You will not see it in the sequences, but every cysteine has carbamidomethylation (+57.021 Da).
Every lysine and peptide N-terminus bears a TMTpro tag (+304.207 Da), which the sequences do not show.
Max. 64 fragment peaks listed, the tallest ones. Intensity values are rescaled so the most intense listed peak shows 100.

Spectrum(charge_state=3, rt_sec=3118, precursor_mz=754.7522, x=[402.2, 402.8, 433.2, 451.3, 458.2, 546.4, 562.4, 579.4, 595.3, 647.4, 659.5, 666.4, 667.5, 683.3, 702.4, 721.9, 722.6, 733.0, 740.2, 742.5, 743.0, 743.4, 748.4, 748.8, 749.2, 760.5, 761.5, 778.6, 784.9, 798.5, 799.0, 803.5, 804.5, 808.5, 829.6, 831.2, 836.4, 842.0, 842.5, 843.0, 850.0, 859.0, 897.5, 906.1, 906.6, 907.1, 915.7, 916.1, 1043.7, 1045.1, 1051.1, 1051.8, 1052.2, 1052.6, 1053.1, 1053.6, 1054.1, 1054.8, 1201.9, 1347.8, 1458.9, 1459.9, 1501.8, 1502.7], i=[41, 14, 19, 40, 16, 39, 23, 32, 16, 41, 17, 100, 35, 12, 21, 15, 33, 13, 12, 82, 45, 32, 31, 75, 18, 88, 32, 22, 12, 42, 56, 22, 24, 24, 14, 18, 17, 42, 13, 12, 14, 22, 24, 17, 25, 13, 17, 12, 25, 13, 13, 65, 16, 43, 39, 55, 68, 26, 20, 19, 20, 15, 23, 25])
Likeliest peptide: QITIPSQEQEHSQK with an M+1 precursor 90%; else HHSTPLIVCAPM[+15.9949]FK 5%
Another sequence also explains some of the peaks.
Elemental formula: C85[13C]14H163N23[15N]4O32
Share of listed intensity explained: 48%
Cleavages seen: 10 of 13
Neutral mass: 2261.235 Da (M+1 peak)
Order not fixed by the main ion series: P5-S6, E8-E10
Ion assignments under the best match:
- 666.4: y3
- 760.5: b4
- 742.5: b4-H2O or y10-H2O++
- 748.8: precursor-H2O+++
- 842.0: b12++
- 798.5: b11++
- 647.4: b3
- 402.2: y4++
- 451.3: y1
- 546.4: b2
- 667.5: y3 isotope
- 579.4: y2
- 761.5: b4 isotope
- 1502.7: y10 isotope
- 562.4: y2-NH3
- 1501.8: y10
- 803.5: y4
- 1458.9: b10
- 433.2: b1
- 659.5: y8++
- 906.1: b13++ or y13-H2O++
- 595.3: y7++
- 1459.9: b10 isotope
- 829.6: a5

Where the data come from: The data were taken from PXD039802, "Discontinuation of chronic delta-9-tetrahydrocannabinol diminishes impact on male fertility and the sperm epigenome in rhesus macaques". The sample derives from Macaca mulatta. Sample conditions: run type: fraction series; material: seminal fluid; mixed conditions: pre-THC, moderate THC, heavy THC and post-discontinuation samples plus pooled reference. Enzyme used for proteolysis: trypsin. Acquisition instrument: Orbitrap Fusion. Low-resolution MS/MS; allow 0.5 m/z on fragment masses.